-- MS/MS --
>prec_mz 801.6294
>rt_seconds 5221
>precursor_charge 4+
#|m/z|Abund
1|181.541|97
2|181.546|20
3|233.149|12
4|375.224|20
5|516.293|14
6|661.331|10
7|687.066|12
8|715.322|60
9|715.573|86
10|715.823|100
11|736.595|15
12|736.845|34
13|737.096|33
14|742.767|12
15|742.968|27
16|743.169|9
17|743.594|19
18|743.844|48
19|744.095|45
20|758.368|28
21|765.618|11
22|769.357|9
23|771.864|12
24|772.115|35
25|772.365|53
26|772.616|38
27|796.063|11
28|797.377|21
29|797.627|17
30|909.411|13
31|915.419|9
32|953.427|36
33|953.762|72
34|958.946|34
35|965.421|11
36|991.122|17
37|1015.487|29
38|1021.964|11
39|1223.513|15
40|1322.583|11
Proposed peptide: DRLEFWC(cam)TDVKSMEMLVEHQAHDILT (0.60)
Neutral mass: 3202.488 Da
Fragment assignments: 233.149 y2, 661.331 b5, 769.357 b12 2+, 797.377 precursor-NH3 4+, 797.627 precursor-NH3 4+ 13C, 953.427 b23 3+, 953.762 b23 3+ 13C, 991.122 b24 3+, 1223.513 b9, 1322.583 b10

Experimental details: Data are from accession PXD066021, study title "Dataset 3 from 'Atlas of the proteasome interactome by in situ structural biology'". Biological source: Homo sapiens. Recorded for this sample: strain: HCT116; material: cells; genotype: RPN11 biotin-TEV tagged knock-in; treatment: in situ SDA UV crosslinking. Digestion protease: trypsin. Instrument | Orbitrap Eclipse.